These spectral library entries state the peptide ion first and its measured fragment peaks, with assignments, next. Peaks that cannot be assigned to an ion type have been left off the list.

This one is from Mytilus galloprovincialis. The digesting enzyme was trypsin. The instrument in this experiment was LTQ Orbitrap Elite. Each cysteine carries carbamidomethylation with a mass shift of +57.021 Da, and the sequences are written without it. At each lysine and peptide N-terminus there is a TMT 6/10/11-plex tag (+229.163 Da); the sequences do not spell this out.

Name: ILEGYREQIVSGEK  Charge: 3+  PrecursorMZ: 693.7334
(102.055,5) = E immonium
(136.076,21) = Y immonium
(230.170,100) = tag ion
(315.260,13) = a1
(343.254,14) = b1
(376.276,37) = y1
(456.339,7) = b2
(562.340,24) = y3
(585.384,11) = b3
(642.402,15) = b4
(649.372,47) = y4
(748.440,31) = y5
(805.463,7) = b5
(861.523,7) = y6
(944.541,14) = b6-NH3
(1073.586,10) = b7-NH3
(1118.621,6) = y8
(1201.632,5) = b8-NH3
Confidence: secure

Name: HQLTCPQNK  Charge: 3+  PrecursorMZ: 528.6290
(101.070,17) = Q immonium
(110.071,16) = H immonium
(133.043,28) = C(cam) immonium
(198.124,12) = internal PQ-CO
(226.119,11) = internal PQ
(230.170,98) = tag ion
(339.234,14) = a1
(367.229,69) = b1
(376.276,39) = y1
(467.293,11) = a2
(490.318,79) = y2
(495.287,100) = b2
(580.376,6) = a3
(601.351,40) = y3-NH3
(608.369,37) = b3
(618.376,47) = y3
(691.409,42) = b4-H2O
(698.403,10) = y4-NH3
(709.417,40) = b4
(715.429,91) = y4
(976.508,6) = y6
Confidence: secure

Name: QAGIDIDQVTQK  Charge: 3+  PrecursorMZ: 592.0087
(101.071,8) = Q immonium
(201.123,4) = internal VT
(229.118,10) = internal ID
(230.170,24) = tag ion
(244.093,5) = internal DQ
(358.229,6) = b1
(376.276,28) = y1
(429.268,10) = b2
(486.288,23) = b3
(487.309,4) = y2-NH3
(504.335,17) = y2
(571.377,8) = a4
(599.371,18) = b4
(605.381,62) = y3
(704.446,13) = y4
(714.398,100) = b5
(827.477,8) = b6
(942.509,46) = b7
(1042.574,6) = a8
(1070.566,20) = b8
Confidence: secure

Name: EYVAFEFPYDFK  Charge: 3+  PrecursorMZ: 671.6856
(120.080,91) = F immonium
(136.076,23) = Y immonium
(230.170,34) = tag ion
(522.276,38) = b2
(523.344,31) = y2
(621.342,82) = b3
(638.371,35) = y3
(692.382,100) = b4
(801.433,23) = y4
(839.449,21) = b5
(898.482,61) = y5
(968.490,37) = b6
Confidence: secure